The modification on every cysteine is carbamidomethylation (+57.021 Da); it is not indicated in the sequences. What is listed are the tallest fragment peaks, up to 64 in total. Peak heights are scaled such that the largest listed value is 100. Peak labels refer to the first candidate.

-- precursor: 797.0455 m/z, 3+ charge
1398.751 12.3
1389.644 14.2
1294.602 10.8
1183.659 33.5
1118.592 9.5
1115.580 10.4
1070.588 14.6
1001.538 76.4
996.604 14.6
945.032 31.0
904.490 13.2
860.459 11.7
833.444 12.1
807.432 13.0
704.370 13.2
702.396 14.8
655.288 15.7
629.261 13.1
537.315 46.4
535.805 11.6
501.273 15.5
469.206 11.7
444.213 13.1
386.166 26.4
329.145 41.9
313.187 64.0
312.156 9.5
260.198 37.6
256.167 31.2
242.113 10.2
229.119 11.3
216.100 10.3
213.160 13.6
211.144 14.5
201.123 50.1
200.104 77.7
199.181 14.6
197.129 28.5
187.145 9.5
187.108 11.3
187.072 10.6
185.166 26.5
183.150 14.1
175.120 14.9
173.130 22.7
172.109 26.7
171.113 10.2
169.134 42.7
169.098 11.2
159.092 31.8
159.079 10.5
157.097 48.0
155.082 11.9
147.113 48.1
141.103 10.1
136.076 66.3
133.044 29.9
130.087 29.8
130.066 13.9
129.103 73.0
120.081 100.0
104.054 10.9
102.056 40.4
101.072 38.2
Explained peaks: 147.113: y1 +K, 260.198: y2 +L, 187.145: y3^2 +I, 702.396: y6 +EAE, 833.444: y7 +M, 904.490: y8 +A, 1001.538: y9 +P, 501.273: y9^2, 1115.580: y10 +N, 1389.644: y12 +CN, 200.104: b2 +[+43.0058]-GV, 329.145: b3 +E, 386.166: b4 +G, 129.103: y1-18, 130.087: y1-17, 469.206: b5-18, 655.288: b6-18, 172.109: a2, 629.261: PAMEAE internal, 102.056: immonium E, 104.054: immonium M, 133.044: immonium C(cam), 159.092: immonium W
Ranking:
  [+43.0058]-GVEGTWVDICNNPAMEAEILK	99%
Molecular formula: C102H161N27O35S2; Calculated monoisotopic mass: 2388.1090 Da; Precursor mass error: +2.4 ppm; Matched intensity: 42%; Neutral mass: 2388.115 Da; Residues whose order the peaks leave open: G1-V2, T5-I9, C10-N11, E16-E18

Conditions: Organism: Homo sapiens. Recorded for this sample: material: cell line; strain: IGROV1. Proteins were cut into peptides with trypsin. The method of fragmentation was HCD.